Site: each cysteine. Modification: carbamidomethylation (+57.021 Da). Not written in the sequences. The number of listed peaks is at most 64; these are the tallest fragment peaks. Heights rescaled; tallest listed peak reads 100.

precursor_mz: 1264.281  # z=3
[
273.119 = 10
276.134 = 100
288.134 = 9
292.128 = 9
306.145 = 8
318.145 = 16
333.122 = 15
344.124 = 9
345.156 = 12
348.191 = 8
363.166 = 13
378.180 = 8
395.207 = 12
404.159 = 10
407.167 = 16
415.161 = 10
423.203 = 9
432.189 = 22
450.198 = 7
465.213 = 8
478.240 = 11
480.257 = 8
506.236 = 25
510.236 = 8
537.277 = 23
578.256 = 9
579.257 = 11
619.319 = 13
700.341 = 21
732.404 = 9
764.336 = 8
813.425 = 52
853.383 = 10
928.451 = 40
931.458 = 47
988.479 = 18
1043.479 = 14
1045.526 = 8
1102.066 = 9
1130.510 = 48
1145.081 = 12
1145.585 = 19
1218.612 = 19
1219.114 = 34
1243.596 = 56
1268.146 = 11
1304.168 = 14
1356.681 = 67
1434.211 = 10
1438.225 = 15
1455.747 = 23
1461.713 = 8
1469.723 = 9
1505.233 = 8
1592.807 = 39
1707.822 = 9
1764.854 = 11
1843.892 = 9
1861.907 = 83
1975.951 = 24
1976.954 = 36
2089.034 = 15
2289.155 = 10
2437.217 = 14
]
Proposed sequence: GFAFSSGQAANM[Oxidation]AVFSLLNPGDHVILSDDIYGGTFR
Estimated confidence: confident
Not ruled out: none close
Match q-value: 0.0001
Species: Roseburia intestinalis
Precursor neutral mass: 3789.821 Da
Peak annotations: 480.257 [y4]; 537.277 [y5 +G]; 700.341 [y6 +Y]; 813.425 [y7 +I]; 928.451 [y8 +D]; 1043.479 [y9 +D]; 1130.510 [y10 +S]; 1243.596 [y11 +L]; 1356.681 [y12 +I]; 1455.747 [y13 +V]; 1592.807 [y14 +H]; 1707.822 [y15 +D]; 1764.854 [y16 +G]; 1861.907 [y17 +P]; 931.458 [y17(2+)]; 1975.951 [y18 +N]; 988.479 [y18(2+)]; 2089.034 [y19 +L]; 2289.155 [y21 +SL]; 1145.081 [y21(2+)]; 1218.612 [y22(2+) +F]; 1268.146 [y23(2+) +V]; 1434.211 [y26(2+) +NM[Oxidation]A]; 1469.723 [y27(2+) +A]; 1505.233 [y28(2+) +A]; 276.134 [b3 +GFA]; 423.203 [b4 +F]; 510.236 [b5 +S]; 853.383 [b9]; 1843.892 [y17-H2O]; 579.257 [b6-H2O]; 764.336 [b8-H2O]; 395.207 [a4]; 273.119 [internal SGQ]; 288.134 [internal AFS-H2O]; 306.145 [internal AFS]; 318.145 [internal M[Oxidation]AV]; 333.122 [internal ANM[Oxidation]]; 348.191 [internal FSL]; 363.166 [internal GGTF]; 404.159 [internal AANM[Oxidation]]; 407.167 [internal PGDH]; 432.189 [internal NM[Oxidation]AV]; 465.213 [internal M[Oxidation]AVF]; 506.236 [internal PGDHV]; 619.319 [internal PGDHVI]; 1145.585 [y21(2+)+i]; 1219.114 [y22(2+)+i]; 1976.954 [y18+i]

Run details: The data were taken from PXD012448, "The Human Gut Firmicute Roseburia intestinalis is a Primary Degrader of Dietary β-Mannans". The sample analysed here came from Roseburia intestinalis L1-82. Mid-exponential cultures; bead-beating lysis, TCA precipitation, SDS-PAGE cut into five slices, in-gel tryptic digestion, C18 ZipTip desalting; nanoLC-MS/MS on Q Exactive; MaxQuant label-free quantification. Proteolysis was carried out with trypsin. Instrument and fragmentation method: Q Exactive, HCD.